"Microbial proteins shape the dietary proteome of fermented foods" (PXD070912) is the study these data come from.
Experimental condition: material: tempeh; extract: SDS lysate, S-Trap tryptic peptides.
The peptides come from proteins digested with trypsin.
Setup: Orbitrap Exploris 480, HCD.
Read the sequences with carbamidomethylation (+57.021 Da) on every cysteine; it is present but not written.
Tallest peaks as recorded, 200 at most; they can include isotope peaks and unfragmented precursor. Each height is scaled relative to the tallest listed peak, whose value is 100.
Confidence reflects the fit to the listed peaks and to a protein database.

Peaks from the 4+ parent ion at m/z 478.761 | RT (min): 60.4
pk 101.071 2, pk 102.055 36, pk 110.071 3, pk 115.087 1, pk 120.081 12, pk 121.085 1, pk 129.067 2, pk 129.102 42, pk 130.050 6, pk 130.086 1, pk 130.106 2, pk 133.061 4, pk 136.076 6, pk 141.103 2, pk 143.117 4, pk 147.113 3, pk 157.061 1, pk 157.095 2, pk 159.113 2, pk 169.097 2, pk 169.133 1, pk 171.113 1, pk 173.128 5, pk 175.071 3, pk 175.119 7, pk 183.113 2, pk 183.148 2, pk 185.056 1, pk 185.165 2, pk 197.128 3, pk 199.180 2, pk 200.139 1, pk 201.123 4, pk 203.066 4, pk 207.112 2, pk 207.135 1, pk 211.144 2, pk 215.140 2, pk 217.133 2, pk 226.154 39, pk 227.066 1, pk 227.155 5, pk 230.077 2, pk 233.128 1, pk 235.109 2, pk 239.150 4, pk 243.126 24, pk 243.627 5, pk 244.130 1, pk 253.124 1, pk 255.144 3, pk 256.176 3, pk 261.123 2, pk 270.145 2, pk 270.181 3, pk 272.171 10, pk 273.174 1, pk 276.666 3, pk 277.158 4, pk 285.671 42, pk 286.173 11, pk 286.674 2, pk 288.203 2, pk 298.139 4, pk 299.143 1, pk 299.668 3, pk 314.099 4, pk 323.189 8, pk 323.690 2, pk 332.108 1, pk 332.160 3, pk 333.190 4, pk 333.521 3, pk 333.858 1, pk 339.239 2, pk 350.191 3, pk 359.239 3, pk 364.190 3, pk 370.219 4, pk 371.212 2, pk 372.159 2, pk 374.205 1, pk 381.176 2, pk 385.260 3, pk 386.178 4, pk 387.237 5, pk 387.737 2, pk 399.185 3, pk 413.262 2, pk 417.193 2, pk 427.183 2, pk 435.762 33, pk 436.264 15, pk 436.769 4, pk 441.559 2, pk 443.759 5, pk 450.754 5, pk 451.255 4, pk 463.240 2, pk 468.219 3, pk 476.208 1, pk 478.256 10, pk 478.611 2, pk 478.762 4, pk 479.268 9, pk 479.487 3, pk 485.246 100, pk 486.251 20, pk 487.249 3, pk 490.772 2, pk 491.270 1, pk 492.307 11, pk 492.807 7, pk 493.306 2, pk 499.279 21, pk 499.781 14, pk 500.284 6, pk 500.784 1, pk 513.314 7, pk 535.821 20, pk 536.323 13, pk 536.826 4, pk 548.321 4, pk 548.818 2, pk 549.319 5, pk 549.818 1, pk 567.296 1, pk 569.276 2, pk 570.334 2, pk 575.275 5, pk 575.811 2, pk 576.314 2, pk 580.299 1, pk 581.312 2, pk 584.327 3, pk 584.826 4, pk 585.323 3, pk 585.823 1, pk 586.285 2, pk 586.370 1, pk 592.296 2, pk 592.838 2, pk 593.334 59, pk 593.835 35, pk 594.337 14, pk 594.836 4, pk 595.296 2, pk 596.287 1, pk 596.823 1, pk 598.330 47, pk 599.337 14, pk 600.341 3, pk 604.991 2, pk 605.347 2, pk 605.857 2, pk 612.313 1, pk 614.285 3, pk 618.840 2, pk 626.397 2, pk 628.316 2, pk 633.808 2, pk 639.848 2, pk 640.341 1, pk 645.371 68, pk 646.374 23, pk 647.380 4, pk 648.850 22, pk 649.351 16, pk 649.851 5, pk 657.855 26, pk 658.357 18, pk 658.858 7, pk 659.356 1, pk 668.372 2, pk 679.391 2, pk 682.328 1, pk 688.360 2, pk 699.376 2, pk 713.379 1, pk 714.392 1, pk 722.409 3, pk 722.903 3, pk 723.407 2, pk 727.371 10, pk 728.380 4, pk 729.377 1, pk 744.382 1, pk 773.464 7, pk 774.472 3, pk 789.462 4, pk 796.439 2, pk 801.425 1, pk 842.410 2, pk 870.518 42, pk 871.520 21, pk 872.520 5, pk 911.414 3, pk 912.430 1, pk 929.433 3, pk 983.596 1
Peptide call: VRNDLEN(+0.98)SLPKPYLPR
Match probability: 99%
Lower-ranked matches: none close
Molecular formula: C85H138N24O26
Monoisotopic mass: 1911.0214 Da
Order not shown by the fragments: Y13-L14
Explained peaks: 102.06 imm(E), 120.08 b2-NH3++, 136.08 imm(Y), 173.13 internal SL-CO, 175.07 internal N(+0.98)S-CO, 175.12 y1+, 183.11 internal SL-H2O, 183.15 internal LP-CO, 185.06 internal N(+0.98)S-H2O, 201.12 internal SL, 203.07 internal N(+0.98)S, 211.14 internal LP, 226.15 internal PK, 227.16 internal PK 13C, 230.08 internal ND, 233.13 internal PY-CO, 239.15 b2-NH3+, 243.13 b4++, 243.63 b4++ 13C, 244.13 b4++ 13C2, 255.14 y2-NH3+, 256.18 b2+, 261.12 internal PY, 272.17 y2+, 273.17 y2+ 13C, 299.67 b5++, 314.10 internal EN(+0.98)S-H2O, 323.19 y5++, 323.69 y5++ 13C, 332.11 internal EN(+0.98)S, 339.24 internal LPK, 364.19 b6++, 370.22 b3+, 374.21 internal PYL, 386.18 internal RND, 387.24 y6++, 387.74 y6++ 13C, 435.76 y7++, 436.26 y7++ 13C, 436.77 y7++ 13C2, 468.22 b4-NH3+, 478.76 parent++++, 485.25 b4+, 486.25 b4+ 13C, 492.31 y8++, 492.81 y8++ 13C, 493.31 y8++ 13C2, 535.82 y9++, 536.32 y9++ 13C, 536.83 y9++ 13C2, 548.32 y4+, 570.33 a5+, 584.33 y10-H2O++, 584.83 y10-NH3++, 585.32 y10-NH3++ 13C, 585.82 y10-NH3++ 13C2, 593.33 y10++, 593.84 y10++ 13C, 594.34 y10++ 13C2, 594.84 y10++ 13C3, 598.33 b5+, 599.34 b5+ 13C, 600.34 b5+ 13C2, 604.99 y15+++, 645.37 y5+, 646.37 y5+ 13C, 647.38 y5+ 13C2, 648.85 y11-H2O++, 649.35 y11-H2O++ 13C, 649.85 y11-H2O++ 13C2, 657.86 y11++, 658.36 y11++ 13C, 658.86 y11++ 13C2, 659.36 y11++ 13C3, 699.38 a6+, 714.39 y12++, 727.37 b6+, 728.38 b6+ 13C, 729.38 b6+ 13C2, 773.46 y6+, 774.47 y6+ 13C, 870.52 y7+, 871.52 y7+ 13C, 872.52 y7+ 13C2, 911.41 b8-H2O+, 929.43 b8+, 983.60 y8+